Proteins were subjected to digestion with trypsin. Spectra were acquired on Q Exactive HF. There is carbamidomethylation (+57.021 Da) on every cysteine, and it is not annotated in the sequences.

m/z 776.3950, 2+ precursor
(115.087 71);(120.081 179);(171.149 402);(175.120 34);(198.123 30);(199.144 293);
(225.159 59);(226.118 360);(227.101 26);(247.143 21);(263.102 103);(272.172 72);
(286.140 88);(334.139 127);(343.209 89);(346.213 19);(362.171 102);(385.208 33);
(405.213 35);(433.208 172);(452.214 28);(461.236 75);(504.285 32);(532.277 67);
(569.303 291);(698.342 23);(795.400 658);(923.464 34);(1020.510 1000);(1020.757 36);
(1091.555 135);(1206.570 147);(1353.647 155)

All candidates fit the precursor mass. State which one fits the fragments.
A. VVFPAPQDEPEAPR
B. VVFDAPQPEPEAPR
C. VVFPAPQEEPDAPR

B: VVFDAPQPEPEAPR. b and y ions matched to peaks: 9 for A, 15 for B and 7 for C.

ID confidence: 99%
Fragment assignments:
ion	m/z
immonium F	120.081
a2	171.149
y1	175.120
internal PQ-28	198.123
b2	199.144
internal PQ	226.118
internal PE	227.101
internal VF	247.143
internal FD	263.102
y2	272.172
internal FDA	334.139
y3	343.209
b3	346.213
internal VFD	362.171
internal VFDA	433.208
internal PQPE	452.214
b4	461.236
a5	504.285
b5	532.277
y5	569.303
y6	698.342
y7	795.400
y8	923.464
y9	1020.510
y10	1091.555
y11	1206.570
y12	1353.647